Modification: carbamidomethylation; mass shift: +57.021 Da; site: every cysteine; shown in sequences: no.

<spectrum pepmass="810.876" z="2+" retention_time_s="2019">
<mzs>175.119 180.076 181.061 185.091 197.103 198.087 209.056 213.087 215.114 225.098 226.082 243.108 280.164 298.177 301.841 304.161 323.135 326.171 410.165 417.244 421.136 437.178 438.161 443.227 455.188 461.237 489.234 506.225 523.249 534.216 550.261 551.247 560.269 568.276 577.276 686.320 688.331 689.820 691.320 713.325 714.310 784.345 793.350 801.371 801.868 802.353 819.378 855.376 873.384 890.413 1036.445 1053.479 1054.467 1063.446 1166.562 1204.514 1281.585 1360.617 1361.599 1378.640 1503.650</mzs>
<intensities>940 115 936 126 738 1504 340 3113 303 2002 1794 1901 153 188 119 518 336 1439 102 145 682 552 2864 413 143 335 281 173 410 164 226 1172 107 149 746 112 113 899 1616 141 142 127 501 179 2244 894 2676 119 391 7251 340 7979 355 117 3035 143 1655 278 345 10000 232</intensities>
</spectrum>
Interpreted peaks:
- y1, 175.119
- y2, 304.161
- y3, 417.244
- y4, 577.276
- y5, 691.320
- y6, 819.378
- y7, 890.413
- y8, 1053.479
- y9, 1166.562
- y10, 1281.585
- y11, 1378.640
- y11^2, 689.820
- b2, 243.108
- b4, 455.188
- b5, 568.276
- b10, 1204.514
- y6-18, 801.371
- y7-17, 873.384
- y8-17, 1036.445
- y11-18, 1360.617
- b2-18, 225.098
- b2-17, 226.082
- b3-17, 323.135
- b4-18, 437.178
- b4-17, 438.161
- b5-18, 550.261
- b5-17, 551.247
- b6-18, 713.325
- b6-17, 714.310
- a2, 215.114
- p-18^2, 801.868
- internal-PD-28, 185.091
- internal-PD, 213.087
- internal-PDL, 326.171
- internal-PDLY, 489.234
- internal-PDLYA, 560.269
- internal-PDLYAQ, 688.331
Putative peptide: QNPDLYAQNCIER (prob. 99%)
PTMs: only the fixed ones
Chemical formula: C67H105N21O24S
Calculated monoisotopic mass: 1619.7362 Da
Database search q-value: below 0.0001
Source protein: serine--tRNA ligase (SMACR_09365, A0A8S8ZKW8)
Organism: Sordaria macrospora
Observed mass: 1619.737 Da

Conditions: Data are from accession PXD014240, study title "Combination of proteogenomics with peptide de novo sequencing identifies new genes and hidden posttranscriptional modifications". Sample from Sordaria macrospora. Sample conditions: strain: R19027 (wild type); genotype: wild type; genome: PRJNA391581; material: mycelium; time: 7 days; medium: BMM liquid medium; method: trypsin digestion, pH 8. The digestion used trypsin.